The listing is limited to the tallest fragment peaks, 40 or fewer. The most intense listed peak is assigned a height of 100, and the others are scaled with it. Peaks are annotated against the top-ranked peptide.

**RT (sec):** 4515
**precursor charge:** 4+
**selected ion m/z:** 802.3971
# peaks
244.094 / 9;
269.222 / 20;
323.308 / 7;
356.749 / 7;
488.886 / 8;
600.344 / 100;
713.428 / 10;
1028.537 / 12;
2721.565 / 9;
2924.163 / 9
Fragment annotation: b2 244.09, y5 600.34, y6 713.43, y9 1028.54
Interpretation: NEYSSELEKHQLYIDETVNSNIPTNLR, low

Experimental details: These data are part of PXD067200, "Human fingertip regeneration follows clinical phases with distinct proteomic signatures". The sample was sourced from Homo sapiens. Wound fluid proteins separated by gel; gel regions excised, reduced, alkylated, in-gel trypsin digested; retention time peptide standards spiked; nano-LC with trap column, 90 min gradient; Q Exactive HF data-dependent acquisition, label-free. Recorded for this sample: material: wound fluid; clinical group: fingertip amputation wound; treatment: silicone finger cap. Protein cleavage by trypsin. The instrument in this experiment was Q Exactive HF.